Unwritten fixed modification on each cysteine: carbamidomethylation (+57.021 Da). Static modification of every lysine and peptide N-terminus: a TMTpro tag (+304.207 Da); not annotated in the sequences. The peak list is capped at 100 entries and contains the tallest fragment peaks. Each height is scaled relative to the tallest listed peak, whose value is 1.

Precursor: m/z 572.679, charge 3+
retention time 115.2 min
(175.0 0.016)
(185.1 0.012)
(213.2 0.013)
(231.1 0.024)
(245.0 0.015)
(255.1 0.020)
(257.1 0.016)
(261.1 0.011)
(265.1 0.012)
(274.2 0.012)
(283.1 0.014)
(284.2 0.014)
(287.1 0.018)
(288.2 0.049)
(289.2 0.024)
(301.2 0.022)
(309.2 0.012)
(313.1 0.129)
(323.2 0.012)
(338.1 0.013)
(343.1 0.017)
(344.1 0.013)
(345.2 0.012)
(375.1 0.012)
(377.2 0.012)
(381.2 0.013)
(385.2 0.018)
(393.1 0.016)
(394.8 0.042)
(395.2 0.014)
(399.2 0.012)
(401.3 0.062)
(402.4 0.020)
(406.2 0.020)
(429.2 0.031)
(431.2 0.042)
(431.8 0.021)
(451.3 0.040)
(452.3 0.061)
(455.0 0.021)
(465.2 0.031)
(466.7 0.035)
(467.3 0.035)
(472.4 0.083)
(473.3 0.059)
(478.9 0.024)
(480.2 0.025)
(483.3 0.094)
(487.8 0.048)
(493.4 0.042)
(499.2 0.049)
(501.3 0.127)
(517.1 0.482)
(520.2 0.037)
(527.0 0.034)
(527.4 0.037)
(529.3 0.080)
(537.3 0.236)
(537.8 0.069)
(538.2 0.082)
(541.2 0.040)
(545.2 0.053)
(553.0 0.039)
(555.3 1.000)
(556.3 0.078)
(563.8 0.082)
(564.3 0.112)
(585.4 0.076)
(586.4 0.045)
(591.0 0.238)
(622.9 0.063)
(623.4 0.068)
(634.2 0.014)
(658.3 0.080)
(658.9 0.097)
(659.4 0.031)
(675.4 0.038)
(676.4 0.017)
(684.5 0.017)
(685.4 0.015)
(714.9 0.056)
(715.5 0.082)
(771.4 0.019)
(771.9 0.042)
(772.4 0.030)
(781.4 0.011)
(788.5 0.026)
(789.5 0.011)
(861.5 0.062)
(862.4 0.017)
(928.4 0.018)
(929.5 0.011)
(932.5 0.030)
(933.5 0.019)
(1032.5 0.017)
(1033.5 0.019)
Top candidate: ALDAIDEVIALIR [good]
Modified residues: only the fixed ones | Intensity explained: 21% | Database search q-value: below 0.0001 | Protein: DNA gyrase subunit A (gyrA, A0ABY3WC00)
Peak assignments: 288.2 [y2], 401.3 [y3], 402.4 [y3 13C], 452.3 [b6(2+)], 472.4 [y4], 517.1 [b7(2+)], 585.4 [y5], 622.9 [b9(2+)], 658.9 [b10(2+)], 675.4 [b4], 676.4 [b4 13C], 714.9 [b11(2+)], 788.5 [b5], 789.5 [b5 13C]

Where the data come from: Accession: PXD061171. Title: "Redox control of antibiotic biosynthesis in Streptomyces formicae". The sample derives from Streptomyces formicae. Sample details: material: whole-cell biomass; medium: SFM agar; time: 5 days growth. The peptides result from digestion with trypsin. The instrument was Orbitrap Eclipse, and the fragmentation method was CID. Fragment masses are of low resolution, good to about 0.5 m/z.